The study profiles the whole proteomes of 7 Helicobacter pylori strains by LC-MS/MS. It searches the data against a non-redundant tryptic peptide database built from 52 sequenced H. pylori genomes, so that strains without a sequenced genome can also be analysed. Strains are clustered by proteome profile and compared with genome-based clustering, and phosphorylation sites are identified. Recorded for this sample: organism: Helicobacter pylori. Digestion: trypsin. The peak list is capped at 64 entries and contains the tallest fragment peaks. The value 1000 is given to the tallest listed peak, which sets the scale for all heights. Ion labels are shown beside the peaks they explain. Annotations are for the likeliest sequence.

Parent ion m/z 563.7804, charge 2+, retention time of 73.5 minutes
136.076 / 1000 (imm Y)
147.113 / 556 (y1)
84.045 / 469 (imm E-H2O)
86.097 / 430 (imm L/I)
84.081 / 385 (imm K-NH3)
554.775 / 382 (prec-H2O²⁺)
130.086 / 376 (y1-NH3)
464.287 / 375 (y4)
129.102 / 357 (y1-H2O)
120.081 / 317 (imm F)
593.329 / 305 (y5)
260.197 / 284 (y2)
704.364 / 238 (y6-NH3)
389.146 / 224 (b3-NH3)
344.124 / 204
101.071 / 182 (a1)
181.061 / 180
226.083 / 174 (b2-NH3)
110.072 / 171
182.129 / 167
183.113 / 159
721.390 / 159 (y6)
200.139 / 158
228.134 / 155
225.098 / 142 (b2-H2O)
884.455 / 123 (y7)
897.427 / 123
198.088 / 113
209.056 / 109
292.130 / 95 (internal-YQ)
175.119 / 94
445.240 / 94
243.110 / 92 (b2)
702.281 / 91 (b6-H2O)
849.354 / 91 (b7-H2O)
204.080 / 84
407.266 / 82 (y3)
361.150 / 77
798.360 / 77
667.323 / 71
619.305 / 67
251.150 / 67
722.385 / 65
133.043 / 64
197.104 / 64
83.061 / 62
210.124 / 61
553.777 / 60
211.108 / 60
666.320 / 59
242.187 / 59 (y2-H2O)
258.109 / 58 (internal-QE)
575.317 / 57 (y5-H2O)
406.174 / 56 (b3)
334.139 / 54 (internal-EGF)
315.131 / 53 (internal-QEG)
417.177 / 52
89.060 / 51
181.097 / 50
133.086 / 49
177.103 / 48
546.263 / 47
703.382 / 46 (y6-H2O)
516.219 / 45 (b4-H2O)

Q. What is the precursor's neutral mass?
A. A neutral mass of 1125.546 Da follows from (m/z − 1.00728) × 2.

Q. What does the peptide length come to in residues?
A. Residue count: 9.

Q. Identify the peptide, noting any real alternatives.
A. QNYQEGFLK [very strong, 99%]

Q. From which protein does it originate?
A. Uncharacterized protein (C2842_00795, A0AAC8SAH8, Helicobacter pylori), residues 72 to 80; it is shared, with other genes numbering 9.